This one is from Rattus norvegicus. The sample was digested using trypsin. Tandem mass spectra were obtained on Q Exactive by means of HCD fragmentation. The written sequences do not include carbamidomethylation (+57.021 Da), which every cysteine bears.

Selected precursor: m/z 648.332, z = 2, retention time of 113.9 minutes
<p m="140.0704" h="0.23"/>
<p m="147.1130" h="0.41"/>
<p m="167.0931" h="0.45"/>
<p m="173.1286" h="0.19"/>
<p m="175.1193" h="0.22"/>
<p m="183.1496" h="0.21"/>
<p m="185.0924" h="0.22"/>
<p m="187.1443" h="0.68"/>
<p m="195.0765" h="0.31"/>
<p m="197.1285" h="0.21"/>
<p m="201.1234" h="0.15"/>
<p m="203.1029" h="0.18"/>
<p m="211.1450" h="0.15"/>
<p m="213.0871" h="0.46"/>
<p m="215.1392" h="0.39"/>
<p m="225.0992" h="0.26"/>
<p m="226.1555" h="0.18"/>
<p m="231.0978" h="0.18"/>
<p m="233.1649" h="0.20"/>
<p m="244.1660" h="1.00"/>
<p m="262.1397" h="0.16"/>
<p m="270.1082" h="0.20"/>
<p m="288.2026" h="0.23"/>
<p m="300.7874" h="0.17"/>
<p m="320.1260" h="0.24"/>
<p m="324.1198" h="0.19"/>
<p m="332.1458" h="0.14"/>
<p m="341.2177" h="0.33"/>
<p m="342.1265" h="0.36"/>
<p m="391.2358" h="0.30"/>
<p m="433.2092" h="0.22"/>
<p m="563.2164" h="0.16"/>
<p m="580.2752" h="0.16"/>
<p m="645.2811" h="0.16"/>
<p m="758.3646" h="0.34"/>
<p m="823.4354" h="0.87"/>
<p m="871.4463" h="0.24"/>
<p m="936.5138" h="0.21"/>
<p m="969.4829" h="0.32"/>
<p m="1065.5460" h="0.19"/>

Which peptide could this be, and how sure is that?
ETEIN[+0.9840]GFLFPK
Reliability: 95%

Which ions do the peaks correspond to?
y1+: 147.1130
y2+: 244.1660
y3+: 391.2358
y7+: 823.4354
y8+: 936.5138
b2+: 231.0978
b6+: 645.2811
y2-H2O+: 226.1555
b2-H2O+: 213.0871
b3-H2O+: 342.1265
a2+: 203.1029
a3+: 332.1458
internal N[+0.9840]GF: 320.1260
internal IN[+0.9840]GF: 433.2092

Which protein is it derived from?
Sterol 26-hydroxylase, mitochondrial (Cyp27a1, P17178), residues 413 to 423 (other genes whose proteins hold it: 1).

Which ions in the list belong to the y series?
y1, y2, y3, y7 and y8.

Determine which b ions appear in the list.
b2 and b6.